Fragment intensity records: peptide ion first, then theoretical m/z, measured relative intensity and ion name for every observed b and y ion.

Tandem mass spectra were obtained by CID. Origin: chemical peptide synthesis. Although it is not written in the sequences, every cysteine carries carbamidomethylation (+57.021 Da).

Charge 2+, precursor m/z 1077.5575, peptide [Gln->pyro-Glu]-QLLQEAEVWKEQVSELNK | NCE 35
338.21; 7 "b3" | 374.24; 20 "y3" | 466.27; 18 "b4"
503.28; 11 "y4" | 537.79; 9 "y9++" | 590.31; 36 "y5"
595.31; 56 "b5" | 604.82; 8 "b10++" | 666.35; 35 "b6"
669.34; 22 "b11++" | 680.37; 10 "y11++" | 689.38; 26 "y6"
733.37; 10 "b12++" | 744.89; 11 "y12++" | 780.41; 26 "y13++"
782.90; 22 "b13++" | 795.39; 53 "b7" | 817.44; 48 "y7"
826.42; 17 "b14++" | 844.93; 27 "y14++" | 894.46; 38 "b8"
908.96; 24 "y15++" | 946.48; 79 "y8" | 947.48; 33 "b16++"
965.50; 39 "y16++" | 1004.50; 43 "b17++" | 1022.04; 30 "y17++"
1080.54; 15 "b9" | 1208.63; 15 "b10" | 1260.66; 100 "y10"
1337.67; 28 "b11" | 1359.73; 40 "y11" | 1465.73; 15 "b12"
1488.77; 23 "y12" | 1559.81; 27 "y13" | 1564.80; 18 "b13"
1651.83; 5 "b14" | 1688.85; 5 "y14" | 1780.88; 10 "b15"
1893.96; 6 "b16" | 1929.99; 1 "y16"

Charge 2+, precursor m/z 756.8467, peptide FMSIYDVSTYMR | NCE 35
279.12; 12 "b2" | 306.16; 6 "y2" | 366.15; 9 "b3"
469.22; 16 "y3" | 479.23; 7 "b4" | 517.73; 1 "y8++"
570.27; 24 "y4" | 574.28; 2 "y9++" | 617.79; 4 "y10++"
642.30; 8 "b5" | 657.30; 60 "y5" | 683.31; 4 "y11++"
856.39; 19 "b7" | 871.40; 46 "y7" | 943.42; 12 "b8"
1034.46; 100 "y8" | 1044.47; 4 "b9" | 1147.55; 16 "y9"
1207.53; 3 "b10" | 1234.58; 66 "y10" | 1338.57; 6 "b11"

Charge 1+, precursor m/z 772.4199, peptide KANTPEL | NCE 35
314.18; 13 "b3" | 358.20; 100 "y3" | 415.23; 69 "b4"
459.24; 31 "y4" | 512.28; 4 "b5" | 573.29; 7 "y5"
641.33; 67 "b6" | 644.33; 10 "y6"

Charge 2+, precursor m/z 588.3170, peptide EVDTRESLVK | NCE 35
229.12; 2 "b2" | 246.18; 8 "y2" | 359.27; 1 "y3"
416.75; 100 "y7++" | 446.30; 19 "y4" | 465.73; 2 "b8++"
474.26; 17 "y8++" | 515.26; 2 "b9++" | 523.80; 25 "y9++"
575.34; 5 "y5" | 601.29; 3 "b5" | 730.34; 10 "b6"
731.44; 5 "y6" | 817.37; 3 "b7" | 832.49; 14 "y7"
930.45; 29 "b8" | 947.52; 9 "y8" | 1029.52; 44 "b9"

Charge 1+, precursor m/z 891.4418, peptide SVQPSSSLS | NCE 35
315.17; 1 "b3" | 480.23; 1 "y5" | 499.25; 3 "b5"
577.28; 100 "y6" | 586.28; 5 "b6" | 673.32; 14 "b7"
705.34; 28 "y7" | 786.40; 64 "b8"

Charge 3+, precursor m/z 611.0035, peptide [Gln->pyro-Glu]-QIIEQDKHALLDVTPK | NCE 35
225.12; 1 "b2" | 244.17; 41 "y2" | 338.21; 22 "b3"
345.21; 7 "y3" | 393.24; 2 "y7++" | 444.28; 52 "y4"
467.25; 11 "b4" | 488.25; 76 "b8++" | 497.29; 27 "y9++"
523.77; 58 "b9++" | 559.31; 32 "y5" | 561.34; 34 "y10++"
580.31; 21 "b10++" | 595.31; 5 "b5" | 618.85; 11 "y11++"
636.85; 8 "b11++" | 672.39; 69 "y6" | 682.88; 33 "y12++"
694.36; 100 "b12++" | 710.34; 16 "b6" | 743.90; 14 "b13++"
747.40; 64 "y13++" | 785.48; 93 "y7" | 794.42; 32 "b14++"
803.94; 10 "y14++" | 838.43; 7 "b7" | 842.95; 3 "b15++"
856.51; 42 "y8" | 860.49; 1 "y15++" | 975.49; 4 "b8"
993.57; 14 "y9" | 1046.53; 5 "b9" | 1121.67; 3 "y10"
1159.61; 2 "b10" | 1272.69; 1 "b11"

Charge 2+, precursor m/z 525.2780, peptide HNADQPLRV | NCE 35
252.11; 58 "b2" | 274.19; 7 "y2" | 323.15; 7 "b3"
332.15; 1 "b6++" | 438.17; 79 "b4" | 456.75; 3 "y8++"
466.74; 24 "b8++" | 484.32; 38 "y4" | 566.23; 22 "b5"
612.38; 100 "y5" | 727.41; 27 "y6" | 776.37; 5 "b7"
798.45; 88 "y7" | 912.49; 76 "y8"

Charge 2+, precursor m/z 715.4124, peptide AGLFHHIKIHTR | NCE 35
242.15; 3 "b3" | 276.17; 7 "y2" | 388.71; 3 "b7++"
389.22; 3 "b4" | 413.23; 20 "y3" | 452.78; 11 "y7++"
509.30; 3 "b9++" | 521.31; 30 "y8++" | 526.28; 59 "b5"
577.83; 9 "b10++" | 594.84; 17 "y9++" | 628.36; 7 "b11++"
651.38; 23 "y10++" | 654.40; 57 "y5" | 663.34; 33 "b6"
679.89; 11 "y11++" | 767.49; 49 "y6" | 776.42; 40 "b7"
904.52; 100 "b8" | 1017.60; 6 "b9" | 1041.61; 21 "y8"
1154.66; 9 "b10" | 1188.67; 3 "y9" | 1255.71; 6 "b11"

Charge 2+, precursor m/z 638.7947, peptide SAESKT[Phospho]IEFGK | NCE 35
204.13; 19 "y2" | 252.13; 1 "b5++" | 288.12; 16 "b3"
297.17; 2 "y5++" | 351.20; 100 "y3" | 375.15; 15 "b4"
387.68; 5 "y6++" | 399.18; 4 "b7++" | 451.72; 4 "y7++"
463.70; 4 "b8++" | 480.25; 62 "y4" | 495.24; 37 "y8++"
503.25; 35 "b5" | 537.23; 8 "b9++" | 559.76; 58 "y9++"
565.74; 10 "b10++" | 593.33; 69 "y5" | 595.28; 33 "y10++"
684.26; 8 "b6" | 774.34; 18 "y6" | 797.34; 6 "b7"
902.44; 18 "y7" | 926.39; 48 "b8" | 989.47; 47 "y8"
1073.46; 22 "b9" | 1118.51; 6 "y9" | 1130.48; 17 "b10"

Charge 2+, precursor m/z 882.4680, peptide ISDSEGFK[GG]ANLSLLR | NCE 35
288.20; 6 "y2" | 316.15; 2 "b3" | 401.29; 17 "y3"
403.18; 3 "b4" | 488.32; 48 "y4" | 489.73; 7 "b8++"
514.81; 5 "y8++" | 525.25; 1 "b9++" | 532.22; 5 "b5"
582.27; 2 "b10++" | 588.35; 5 "y9++" | 589.25; 4 "b6"
601.40; 23 "y5" | 616.86; 12 "y10++" | 638.81; 1 "b11++"
681.38; 6 "y11++" | 682.33; 3 "b12++" | 715.45; 56 "y6"
724.90; 39 "y12++" | 736.31; 13 "b7" | 738.87; 2 "b13++"
782.41; 28 "y13++" | 786.48; 100 "y7" | 795.41; 1 "b14++"
825.93; 45 "y14++" | 978.45; 29 "b8" | 1028.62; 67 "y8"
1049.49; 19 "b9" | 1163.53; 9 "b10" | 1175.69; 21 "y9"
1232.71; 71 "y10" | 1276.62; 22 "b11" | 1361.75; 8 "y11"
1363.65; 7 "b12" | 1448.79; 3 "y12" | 1476.73; 6 "b13"
1563.81; 1 "y13" | 1589.82; 13 "b14"

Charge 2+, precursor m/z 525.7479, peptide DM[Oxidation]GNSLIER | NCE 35
175.12; 14 "y1" | 263.07; 36 "b2" | 304.16; 44 "y2"
320.09; 6 "b3" | 394.72; 2 "y7++" | 417.25; 43 "y3"
434.13; 16 "b4" | 468.23; 16 "y8++" | 530.33; 8 "y4"
617.36; 41 "y5" | 634.25; 10 "b6" | 731.40; 15 "y6"
747.33; 11 "b7" | 788.43; 100 "y7" | 876.38; 5 "b8"

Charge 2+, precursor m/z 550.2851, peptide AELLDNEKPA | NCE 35
187.11; 63 "y2" | 201.09; 25 "b2" | 314.17; 37 "b3"
315.20; 26 "y3" | 427.26; 24 "b4" | 444.25; 9 "y4"
450.25; 53 "y8++" | 457.23; 1 "b8++" | 505.76; 29 "b9++"
514.77; 9 "y9++" | 542.28; 16 "b5" | 558.29; 10 "y5"
656.33; 8 "b6" | 673.32; 71 "y6" | 785.37; 27 "b7"
786.40; 56 "y7" | 899.48; 45 "y8" | 913.46; 100 "b8"

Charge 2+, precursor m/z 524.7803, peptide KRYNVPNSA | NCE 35
177.09; 2 "y2" | 285.20; 2 "b2" | 291.13; 2 "y3"
379.72; 3 "b6++" | 388.18; 63 "y4" | 436.74; 20 "b7++"
448.27; 2 "b3" | 480.26; 33 "b8++" | 487.25; 4 "y5"
562.31; 6 "b4" | 661.38; 100 "b5" | 758.43; 4 "b6"
764.36; 2 "y7" | 872.47; 4 "b7" | 920.46; 3 "y8"

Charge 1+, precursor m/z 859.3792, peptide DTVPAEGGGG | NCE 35
376.15; 2 "y5" | 413.20; 2 "b4" | 544.24; 100 "y7"
613.28; 7 "b6" | 643.30; 6 "y8" | 670.30; 3 "b7"
727.33; 5 "b8" | 784.35; 6 "b9"